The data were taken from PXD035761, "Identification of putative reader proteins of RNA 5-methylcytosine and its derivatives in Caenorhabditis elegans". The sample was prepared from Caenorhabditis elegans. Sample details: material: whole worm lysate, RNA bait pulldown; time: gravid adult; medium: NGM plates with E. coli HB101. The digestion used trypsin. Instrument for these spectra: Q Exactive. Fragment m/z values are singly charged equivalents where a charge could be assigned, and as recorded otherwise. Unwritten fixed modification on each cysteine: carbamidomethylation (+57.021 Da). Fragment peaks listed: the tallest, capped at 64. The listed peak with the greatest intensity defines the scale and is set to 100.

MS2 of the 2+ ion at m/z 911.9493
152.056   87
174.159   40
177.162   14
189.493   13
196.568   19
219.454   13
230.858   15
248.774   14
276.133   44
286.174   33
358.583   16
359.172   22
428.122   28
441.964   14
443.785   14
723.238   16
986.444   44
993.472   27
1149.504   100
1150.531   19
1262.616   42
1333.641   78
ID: FQTIAIYSVQDHNMR
Confidence: 90%
Modified residues: none | Formula: C80H123N23O24S | Theoretical neutral mass: 1821.8832 Da | Matched intensity: 45% | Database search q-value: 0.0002 | Protein's organism: Caenorhabditis elegans | Measured neutral mass: 1821.884 Da | Stretches of unproven order: F1-Q2, T3-I4, A5-I6, S8-R15
Peak annotations: 1149.504 is y9; 1333.641 is y11; 276.133 is b2; 986.444 is y8; 286.174 is int TIA; 359.172 is b3-H2O